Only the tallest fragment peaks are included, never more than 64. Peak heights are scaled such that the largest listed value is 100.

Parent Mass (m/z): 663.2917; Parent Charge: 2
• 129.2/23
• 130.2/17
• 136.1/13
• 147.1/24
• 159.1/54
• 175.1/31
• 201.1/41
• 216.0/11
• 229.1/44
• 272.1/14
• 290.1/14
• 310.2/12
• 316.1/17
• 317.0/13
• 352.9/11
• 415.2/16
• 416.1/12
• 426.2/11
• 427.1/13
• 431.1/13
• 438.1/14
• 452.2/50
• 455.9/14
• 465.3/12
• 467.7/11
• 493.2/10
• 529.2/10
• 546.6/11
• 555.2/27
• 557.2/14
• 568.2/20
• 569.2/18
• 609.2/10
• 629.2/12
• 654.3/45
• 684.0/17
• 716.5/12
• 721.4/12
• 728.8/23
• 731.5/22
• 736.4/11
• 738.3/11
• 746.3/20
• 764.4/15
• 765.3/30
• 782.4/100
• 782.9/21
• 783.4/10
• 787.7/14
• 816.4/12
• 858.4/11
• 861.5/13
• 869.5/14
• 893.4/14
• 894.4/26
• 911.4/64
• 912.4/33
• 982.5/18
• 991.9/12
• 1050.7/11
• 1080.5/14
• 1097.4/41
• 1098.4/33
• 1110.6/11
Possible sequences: {"VEWEQSDYNR": "99%"}
Monoisotopic mass: 1324.5684 Da | Precursor mass error: +0.3 ppm | Explained intensity: 45% | Cleavages seen: 5 of 9 | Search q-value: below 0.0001 | Protein: Exoribonuclease II (Tery_3730, Q10Y88) | Position in protein: 170-179 | Organism: Trichodesmium erythraeum | Precursor neutral mass: 1324.569 Da | Residues whose order the peaks leave open: V1-E2, Q5-D7, Y8-N9
Fragment ions: y1 175.1; y3 452.2; y6 782.4; y7 911.4; y8 1097.4; b2 229.1; b3 415.2; y2-17 272.1; y6-17 765.3; y7-17 894.4; y8-17 1080.5; a2 201.1; imm(Y) 136.1; imm(W) 159.1; y7 isotope 912.4; y8 isotope 1098.4

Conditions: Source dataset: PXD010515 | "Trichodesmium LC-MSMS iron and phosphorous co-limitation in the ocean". Organism: Trichodesmium erythraeum IMS101. Conditions of this sample: strain: IMS101. Protein cleavage by trypsin. The spectra were recorded on Orbitrap Fusion. Low-resolution MS/MS; allow 0.5 m/z on fragment masses.